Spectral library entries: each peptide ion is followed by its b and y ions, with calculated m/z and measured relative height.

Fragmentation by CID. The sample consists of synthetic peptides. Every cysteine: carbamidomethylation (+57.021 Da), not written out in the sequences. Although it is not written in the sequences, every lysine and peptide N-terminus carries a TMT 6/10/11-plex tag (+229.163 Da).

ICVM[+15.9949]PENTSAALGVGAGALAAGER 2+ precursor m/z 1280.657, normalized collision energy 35
503.285,29 <b_2>
602.353,29 <b_3>
685.873,43 <y_16²⁺>
744.400,14 <y_8>
749.389,29 <b_4>
872.458,57 <y_10>
971.527,14 <y_11>
1028.548,71 <y_12>
1029.518,29 <y_22²⁺>
1141.632,43 <y_13>
1190.575,14 <b_8>
1212.670,29 <y_14>
1370.739,29 <y_16>
1419.681,14 <b_11>
1471.786,14 <y_17>
1532.765,14 <b_12>
1585.829,29 <y_18>
1811.925,100 <y_20>

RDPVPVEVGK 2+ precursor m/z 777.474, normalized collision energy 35
376.276,7 <y_1>
386.271,18 <b_1>
429.268,5 <y_6²⁺>
433.297,17 <y_2>
501.298,55 <b_2>
511.795,4 <b_7²⁺>
532.366,29 <y_3>
561.329,2 <b_8²⁺>
598.351,3 <b_3>
661.408,9 <y_4>
697.419,21 <b_4>
760.477,10 <y_5>
857.529,43 <y_6>
893.541,5 <b_6>
956.598,2 <y_7>
1022.583,26 <b_7>
1053.651,100 <y_8>
1121.652,8 <b_8>
1168.677,22 <y_9>
1178.673,5 <b_9>

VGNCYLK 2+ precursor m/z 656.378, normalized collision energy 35
329.239,35 <b_1>
376.276,72 <y_1>
386.260,13 <b_2>
489.360,29 <y_2>
500.303,22 <b_3>
652.423,5 <y_3>
660.334,5 <b_4>
812.454,25 <y_4>
823.397,27 <b_5>
926.497,15 <y_5>
936.481,33 <b_6>
983.518,100 <y_6>

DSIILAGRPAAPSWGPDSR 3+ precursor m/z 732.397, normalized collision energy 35
262.151,17 <y_2>
345.197,3 <b_1>
432.229,3 <b_2>
474.231,1 <y_4>
528.324,9 <b_8²⁺>
531.252,1 <y_5>
545.313,6 <b_3>
612.369,2 <b_10²⁺>
647.888,4 <b_11²⁺>
648.826,2 <y_12²⁺>
658.397,8 <b_4>
677.337,2 <y_13²⁺>
696.414,2 <b_12²⁺>
712.855,4 <y_14²⁺>
717.331,3 <y_6>
739.930,2 <b_13²⁺>
769.397,2 <y_15²⁺>
771.481,6 <b_5>
804.363,2 <y_7>
825.939,3 <y_16²⁺>
832.970,7 <b_14²⁺>
842.518,5 <b_6>
861.480,9 <b_15²⁺>
882.481,2 <y_17²⁺>
899.540,2 <b_7>
901.416,7 <y_8>
910.007,2 <b_16²⁺>
925.997,8 <y_18²⁺>
967.520,100 <b_17²⁺>
972.453,1 <y_9>
1011.036,3 <b_18²⁺>
1055.641,2 <b_8>
1140.543,11 <y_11>
1294.768,2 <b_11>